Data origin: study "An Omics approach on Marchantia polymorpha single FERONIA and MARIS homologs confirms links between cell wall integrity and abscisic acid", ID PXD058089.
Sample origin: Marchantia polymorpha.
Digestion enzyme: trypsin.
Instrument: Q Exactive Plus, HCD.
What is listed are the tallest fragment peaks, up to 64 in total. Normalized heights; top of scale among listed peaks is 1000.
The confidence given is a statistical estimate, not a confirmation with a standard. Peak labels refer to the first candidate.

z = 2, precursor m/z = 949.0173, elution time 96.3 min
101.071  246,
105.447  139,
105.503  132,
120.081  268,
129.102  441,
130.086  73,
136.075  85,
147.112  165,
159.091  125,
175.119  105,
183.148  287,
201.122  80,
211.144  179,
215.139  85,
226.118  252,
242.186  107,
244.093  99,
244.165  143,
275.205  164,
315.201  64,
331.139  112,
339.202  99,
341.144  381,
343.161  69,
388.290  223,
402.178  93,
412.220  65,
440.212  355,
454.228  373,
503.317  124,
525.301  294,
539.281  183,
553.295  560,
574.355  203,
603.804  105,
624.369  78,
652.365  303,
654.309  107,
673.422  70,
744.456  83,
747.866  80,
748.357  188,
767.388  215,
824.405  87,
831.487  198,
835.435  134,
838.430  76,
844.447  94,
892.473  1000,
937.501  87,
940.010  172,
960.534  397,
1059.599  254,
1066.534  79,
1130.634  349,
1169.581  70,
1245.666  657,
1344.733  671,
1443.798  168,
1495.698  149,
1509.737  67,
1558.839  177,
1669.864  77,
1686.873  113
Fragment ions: 101.071 Q immonium, 129.102 y1-H2O, 130.086 y1-NH3, 147.112 y1, 183.148 a2, 211.144 b2, 226.118 int PQ, 242.186 int LK, 244.093 int QD, 275.205 y2, 339.202 b3, 341.144 int PQD, 343.161 int QDV, 388.290 y3, 440.212 int PQDV, 454.228 b4, 503.317 y4, 525.301 a5, 539.281 int PQDVV, 553.295 b5, 574.355 y5, 624.369 a6, 652.365 b6, 654.309 int PQDVVD, 673.422 y6, 744.456 y7, 767.388 b7, 831.487 y8, 835.435 y16-NH3++, 838.430 b8, 892.473 y17++, 937.501 b9, 940.010 parent-H2O++, 960.534 y9, 1059.599 y10, 1066.534 b10, 1130.634 y11, 1245.666 y12, 1344.733 y13, 1443.798 y14, 1509.737 b15, 1558.839 y15, 1669.864 y16-NH3, 1686.873 y16
Proposed sequence: LPQDVVDAVESAVADLKK 0.99
Modifications: none
Molecular formula: C83H141N21O29
Monoisotopic mass: 1896.0204 Da
Error: -0.2 ppm
Intensity explained: 82%
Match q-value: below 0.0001
Protein: Uncharacterized protein (AXG93_1962s1700, A0A176WF98)
Neutral mass: 1896.020 Da
Stretches of unproven order: none